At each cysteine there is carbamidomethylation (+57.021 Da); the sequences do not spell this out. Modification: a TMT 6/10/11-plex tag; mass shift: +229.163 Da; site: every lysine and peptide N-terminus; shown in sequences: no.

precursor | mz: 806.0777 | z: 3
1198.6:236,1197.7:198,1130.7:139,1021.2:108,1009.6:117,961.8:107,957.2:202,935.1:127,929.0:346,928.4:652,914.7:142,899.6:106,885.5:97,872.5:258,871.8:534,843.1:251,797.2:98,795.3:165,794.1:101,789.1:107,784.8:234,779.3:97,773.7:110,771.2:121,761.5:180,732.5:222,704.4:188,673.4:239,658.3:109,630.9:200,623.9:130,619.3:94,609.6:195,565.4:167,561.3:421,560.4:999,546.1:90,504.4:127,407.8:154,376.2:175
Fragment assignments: 376.2 [y1+ +K], 504.4 [y2+ +Q], 619.3 [y3+ +D], 732.5 [y4+ +L], 1009.6 [y6+ +NY], 961.8 [y13++], 565.4 [b7++], 630.9 [b8++ +M], 704.4 [b9++ +F], 761.5 [b10++ +N], 843.1 [b11++ +Y], 899.6 [b12++ +L], 957.2 [b13++ +D], 1021.2 [b14++ or y14-H2O++]
Assignment: QHPYNM[+15.9949]IMFNYLDQK
Assignment confidence: 90%
Other possibilities: QHPYNMIM[+15.9949]FNYLDQK - 10%
Mods: oxidation on M6
Precursor error: -0.3 ppm
Explained intensity: 27%
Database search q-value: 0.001
Protein match: Antiviral innate immune response receptor RIG-I (RIGI, O95786)
Position in protein: 380-394
Species: Homo sapiens
Precursor neutral mass: 2415.211 Da
Order not shown by the fragments: Q1-H2, P3-I7

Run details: The sample comes from Homo sapiens. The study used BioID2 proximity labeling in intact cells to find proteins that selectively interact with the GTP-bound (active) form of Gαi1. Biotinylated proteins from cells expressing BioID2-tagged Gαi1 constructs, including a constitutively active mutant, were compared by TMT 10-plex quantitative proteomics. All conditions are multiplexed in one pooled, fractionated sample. Digestion of the proteins employed trypsin. Spectra were acquired by CID fragmentation; the instrument was Orbitrap Fusion. Fragment tolerance: 0.5 m/z.